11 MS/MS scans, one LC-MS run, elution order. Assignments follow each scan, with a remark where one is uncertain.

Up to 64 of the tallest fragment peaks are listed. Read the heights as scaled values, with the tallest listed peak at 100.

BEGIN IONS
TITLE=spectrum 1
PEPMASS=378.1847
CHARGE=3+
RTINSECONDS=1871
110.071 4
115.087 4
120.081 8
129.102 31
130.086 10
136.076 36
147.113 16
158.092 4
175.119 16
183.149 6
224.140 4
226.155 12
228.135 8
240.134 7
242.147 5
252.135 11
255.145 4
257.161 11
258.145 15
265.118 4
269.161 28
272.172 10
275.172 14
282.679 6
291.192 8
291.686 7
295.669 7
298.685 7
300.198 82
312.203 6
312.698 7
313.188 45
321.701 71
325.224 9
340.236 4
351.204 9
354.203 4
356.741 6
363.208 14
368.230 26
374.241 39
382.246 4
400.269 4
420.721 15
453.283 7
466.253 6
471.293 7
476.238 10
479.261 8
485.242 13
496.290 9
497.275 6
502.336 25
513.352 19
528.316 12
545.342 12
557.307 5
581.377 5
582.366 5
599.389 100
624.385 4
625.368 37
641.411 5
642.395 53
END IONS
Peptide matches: unknown

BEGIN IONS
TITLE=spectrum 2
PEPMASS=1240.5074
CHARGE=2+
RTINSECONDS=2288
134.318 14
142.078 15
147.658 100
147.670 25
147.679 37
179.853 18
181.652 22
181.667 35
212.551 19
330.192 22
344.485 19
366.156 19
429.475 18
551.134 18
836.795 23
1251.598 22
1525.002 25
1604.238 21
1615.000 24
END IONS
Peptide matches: no reliable match

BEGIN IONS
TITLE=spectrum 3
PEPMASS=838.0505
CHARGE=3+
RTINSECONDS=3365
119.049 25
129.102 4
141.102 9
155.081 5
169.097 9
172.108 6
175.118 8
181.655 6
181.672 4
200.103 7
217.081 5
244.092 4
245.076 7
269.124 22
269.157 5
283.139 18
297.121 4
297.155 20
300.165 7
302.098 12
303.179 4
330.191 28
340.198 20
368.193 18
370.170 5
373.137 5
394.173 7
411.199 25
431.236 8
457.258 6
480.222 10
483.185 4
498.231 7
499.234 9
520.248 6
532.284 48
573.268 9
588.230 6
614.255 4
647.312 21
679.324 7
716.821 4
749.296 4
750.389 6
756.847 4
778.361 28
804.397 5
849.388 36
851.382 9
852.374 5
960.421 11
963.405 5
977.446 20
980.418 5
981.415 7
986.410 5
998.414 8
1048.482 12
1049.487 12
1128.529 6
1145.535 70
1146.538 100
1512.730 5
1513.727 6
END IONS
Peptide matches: no confident match

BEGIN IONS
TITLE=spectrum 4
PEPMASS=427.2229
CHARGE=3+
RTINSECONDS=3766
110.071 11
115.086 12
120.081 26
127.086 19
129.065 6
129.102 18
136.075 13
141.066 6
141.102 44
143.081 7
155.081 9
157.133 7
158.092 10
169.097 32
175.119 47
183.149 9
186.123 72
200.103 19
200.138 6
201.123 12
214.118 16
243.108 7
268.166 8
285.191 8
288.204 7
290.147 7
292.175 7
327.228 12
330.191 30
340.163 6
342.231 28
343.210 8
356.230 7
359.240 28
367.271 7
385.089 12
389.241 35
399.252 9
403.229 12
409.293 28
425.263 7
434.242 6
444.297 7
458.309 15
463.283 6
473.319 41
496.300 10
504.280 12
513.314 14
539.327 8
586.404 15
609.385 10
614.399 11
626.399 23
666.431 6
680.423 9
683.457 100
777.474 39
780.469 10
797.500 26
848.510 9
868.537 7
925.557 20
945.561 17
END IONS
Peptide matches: no confident match

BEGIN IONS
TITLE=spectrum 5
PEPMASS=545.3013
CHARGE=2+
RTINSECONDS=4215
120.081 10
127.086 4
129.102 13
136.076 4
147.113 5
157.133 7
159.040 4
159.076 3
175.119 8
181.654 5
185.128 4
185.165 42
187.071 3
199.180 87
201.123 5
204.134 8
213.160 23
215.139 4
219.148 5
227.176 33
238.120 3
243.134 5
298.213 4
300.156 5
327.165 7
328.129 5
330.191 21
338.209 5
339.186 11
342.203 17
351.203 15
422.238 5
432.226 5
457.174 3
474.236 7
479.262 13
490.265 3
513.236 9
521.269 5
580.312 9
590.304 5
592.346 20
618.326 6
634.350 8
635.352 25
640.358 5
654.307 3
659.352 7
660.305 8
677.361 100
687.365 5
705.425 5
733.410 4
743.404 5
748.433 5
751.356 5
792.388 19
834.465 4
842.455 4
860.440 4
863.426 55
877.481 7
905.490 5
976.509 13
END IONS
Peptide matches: unidentified

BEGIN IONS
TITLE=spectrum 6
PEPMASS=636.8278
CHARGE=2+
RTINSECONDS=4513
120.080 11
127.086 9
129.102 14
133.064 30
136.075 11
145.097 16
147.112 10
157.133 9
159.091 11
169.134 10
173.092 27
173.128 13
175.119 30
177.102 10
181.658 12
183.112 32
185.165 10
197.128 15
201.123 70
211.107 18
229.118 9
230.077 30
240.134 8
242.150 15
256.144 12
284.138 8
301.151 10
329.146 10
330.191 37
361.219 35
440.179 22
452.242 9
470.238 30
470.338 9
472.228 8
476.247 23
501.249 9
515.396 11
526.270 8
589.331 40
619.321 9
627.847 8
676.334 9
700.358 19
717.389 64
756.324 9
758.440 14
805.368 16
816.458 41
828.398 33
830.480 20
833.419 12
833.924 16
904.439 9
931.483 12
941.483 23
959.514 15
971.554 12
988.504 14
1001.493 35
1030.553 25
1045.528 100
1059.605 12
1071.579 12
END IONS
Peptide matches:
1) TAVPVEWDEVK [good, 90%]
Share of listed intensity explained: 13%
Bond coverage: 6 of 10
From protein: Mce-family protein Mce4D (mce4D, I6XHD6)
Residues whose order the peaks leave open: T1-A2, W7-V10
What each peak is: 147.112 = y1 | 676.334 = y5 | 805.368 = y6 | 904.439 = y7 | 1001.493 = y8 | 501.249 = y8 2+ | 173.092 = b2 | 129.102 = y1-H2O | 145.097 = a2 | 159.091 = immonium W

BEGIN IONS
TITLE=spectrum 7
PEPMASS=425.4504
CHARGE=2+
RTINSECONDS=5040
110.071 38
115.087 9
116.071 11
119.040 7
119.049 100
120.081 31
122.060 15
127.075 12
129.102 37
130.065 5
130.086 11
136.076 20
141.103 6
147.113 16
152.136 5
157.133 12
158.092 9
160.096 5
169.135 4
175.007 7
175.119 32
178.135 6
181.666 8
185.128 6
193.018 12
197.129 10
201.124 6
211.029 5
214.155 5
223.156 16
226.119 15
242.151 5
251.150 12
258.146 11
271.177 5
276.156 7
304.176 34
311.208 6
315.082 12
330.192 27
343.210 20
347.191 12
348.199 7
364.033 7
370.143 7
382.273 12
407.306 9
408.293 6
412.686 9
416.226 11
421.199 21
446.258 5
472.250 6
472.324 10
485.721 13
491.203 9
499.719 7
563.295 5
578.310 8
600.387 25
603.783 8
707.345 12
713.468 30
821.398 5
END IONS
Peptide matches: no reliable match

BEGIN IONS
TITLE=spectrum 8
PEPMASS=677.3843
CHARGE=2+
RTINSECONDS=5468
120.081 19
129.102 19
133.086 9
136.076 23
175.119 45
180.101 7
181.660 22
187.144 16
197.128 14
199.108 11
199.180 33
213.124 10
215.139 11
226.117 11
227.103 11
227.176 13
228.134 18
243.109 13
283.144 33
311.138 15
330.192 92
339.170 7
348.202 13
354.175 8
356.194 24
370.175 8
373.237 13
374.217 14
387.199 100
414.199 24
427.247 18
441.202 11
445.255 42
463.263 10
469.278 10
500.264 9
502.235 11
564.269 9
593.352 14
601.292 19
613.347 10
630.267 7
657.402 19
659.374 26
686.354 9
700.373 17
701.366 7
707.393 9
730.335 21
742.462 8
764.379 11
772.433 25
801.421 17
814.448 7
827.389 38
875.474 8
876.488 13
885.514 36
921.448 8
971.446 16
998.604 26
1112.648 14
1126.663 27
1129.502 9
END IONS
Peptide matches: no reliable match
Some peaks fit a peptide that may have been co-isolated: VQQIIDAAVALGR (2+), giving 175.119 = y1 | 228.134 = b2 | 356.194 = b3 | 469.278 = b4 | 657.402 = y7 | 772.433 = y8 | 885.514 = y9 | 998.604 = y10 | 1126.663 = y11

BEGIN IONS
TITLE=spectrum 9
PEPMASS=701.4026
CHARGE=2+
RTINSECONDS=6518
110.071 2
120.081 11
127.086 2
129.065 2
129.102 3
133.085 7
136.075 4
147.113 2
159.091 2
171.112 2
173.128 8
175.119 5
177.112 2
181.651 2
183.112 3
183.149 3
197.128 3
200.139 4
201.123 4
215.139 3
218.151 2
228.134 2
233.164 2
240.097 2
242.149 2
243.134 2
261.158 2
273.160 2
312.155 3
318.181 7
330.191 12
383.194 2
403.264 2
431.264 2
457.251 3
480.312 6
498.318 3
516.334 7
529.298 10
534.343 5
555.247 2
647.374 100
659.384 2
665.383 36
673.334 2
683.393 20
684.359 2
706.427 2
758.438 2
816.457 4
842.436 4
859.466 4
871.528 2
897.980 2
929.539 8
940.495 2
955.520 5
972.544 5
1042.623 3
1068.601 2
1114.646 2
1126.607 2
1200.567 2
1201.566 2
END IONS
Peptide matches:
1) SSIGSVIVDLAVGGK [fair, 65%]
What each peak is: 147.113 = y1 | 261.158 = y3 | 431.264 = y5 | 659.384 = y7 | 330.191 = y7 2+ | 758.438 = y8 | 871.528 = y9 | 1114.646 = y12 | 129.102 = y1-H2O

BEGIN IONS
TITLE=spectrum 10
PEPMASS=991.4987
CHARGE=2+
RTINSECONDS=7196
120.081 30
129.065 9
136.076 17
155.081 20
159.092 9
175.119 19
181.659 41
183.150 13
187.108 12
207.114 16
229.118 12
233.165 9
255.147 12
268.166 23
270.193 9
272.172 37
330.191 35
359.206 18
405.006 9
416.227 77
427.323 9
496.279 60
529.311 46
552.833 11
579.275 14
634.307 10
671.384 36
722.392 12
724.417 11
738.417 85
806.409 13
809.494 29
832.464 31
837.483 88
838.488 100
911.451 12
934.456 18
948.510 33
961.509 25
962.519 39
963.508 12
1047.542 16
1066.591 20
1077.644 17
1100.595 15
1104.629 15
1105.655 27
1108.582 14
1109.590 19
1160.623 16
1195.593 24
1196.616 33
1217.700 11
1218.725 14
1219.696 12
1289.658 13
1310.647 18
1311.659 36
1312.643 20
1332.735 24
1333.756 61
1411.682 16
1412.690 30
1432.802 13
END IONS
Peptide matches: no confident match

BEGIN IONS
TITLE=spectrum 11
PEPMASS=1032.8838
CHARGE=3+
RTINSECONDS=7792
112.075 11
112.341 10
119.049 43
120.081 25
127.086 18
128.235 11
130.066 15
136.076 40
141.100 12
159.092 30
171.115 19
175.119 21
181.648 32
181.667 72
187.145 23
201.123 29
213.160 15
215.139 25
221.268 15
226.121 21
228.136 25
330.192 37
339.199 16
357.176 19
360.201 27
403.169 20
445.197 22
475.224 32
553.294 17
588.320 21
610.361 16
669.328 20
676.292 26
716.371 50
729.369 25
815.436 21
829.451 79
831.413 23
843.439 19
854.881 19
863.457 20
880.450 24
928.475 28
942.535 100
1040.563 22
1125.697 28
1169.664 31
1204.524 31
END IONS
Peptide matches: no reliable match

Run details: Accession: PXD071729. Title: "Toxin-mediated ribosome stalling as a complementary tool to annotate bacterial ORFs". Biological source: Mycobacterium tuberculosis H37Rv. The digestion used trypsin. Spectra were acquired on Orbitrap Eclipse.